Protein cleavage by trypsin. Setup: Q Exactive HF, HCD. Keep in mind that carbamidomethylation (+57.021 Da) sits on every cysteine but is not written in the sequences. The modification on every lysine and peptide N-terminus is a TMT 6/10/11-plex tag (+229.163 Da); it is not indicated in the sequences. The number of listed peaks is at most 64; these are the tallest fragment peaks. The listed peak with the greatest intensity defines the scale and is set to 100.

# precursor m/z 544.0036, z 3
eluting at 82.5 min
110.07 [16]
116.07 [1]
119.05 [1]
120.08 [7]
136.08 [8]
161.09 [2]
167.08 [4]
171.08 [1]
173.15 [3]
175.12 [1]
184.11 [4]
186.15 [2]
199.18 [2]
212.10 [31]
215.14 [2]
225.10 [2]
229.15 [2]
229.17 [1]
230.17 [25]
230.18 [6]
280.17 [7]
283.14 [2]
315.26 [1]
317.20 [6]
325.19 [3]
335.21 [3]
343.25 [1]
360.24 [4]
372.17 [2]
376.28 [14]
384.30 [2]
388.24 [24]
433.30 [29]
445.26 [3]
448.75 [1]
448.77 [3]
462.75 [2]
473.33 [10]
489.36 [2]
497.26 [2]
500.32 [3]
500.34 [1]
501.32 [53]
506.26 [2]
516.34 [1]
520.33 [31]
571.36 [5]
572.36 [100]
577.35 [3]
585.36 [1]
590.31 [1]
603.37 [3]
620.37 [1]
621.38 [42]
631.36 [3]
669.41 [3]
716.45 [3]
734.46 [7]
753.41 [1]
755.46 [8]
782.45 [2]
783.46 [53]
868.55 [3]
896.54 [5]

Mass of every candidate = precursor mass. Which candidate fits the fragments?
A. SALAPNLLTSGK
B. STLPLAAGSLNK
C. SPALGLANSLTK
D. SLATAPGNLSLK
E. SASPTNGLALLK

Choice A (SALAPNLLTSGK).

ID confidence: 99%
Peak assignments:
- 184.11: int PN-CO
- 212.10: int PN
- 215.14: int LT
- 230.17: intact tag
- 283.14: int APN
- 317.20: b1
- 325.19: int PNL
- 360.24: a2
- 376.28: y1
- 388.24: b2
- 433.30: y2
- 473.33: a3
- 501.32: b3
- 520.33: y3
- 572.36: b4
- 603.37: y4-H2O
- 621.38: y4
- 669.41: b5
- 716.45: y5-H2O
- 734.46: y5
- 755.46: a6
- 783.46: b6
- 868.55: a7
- 896.54: b7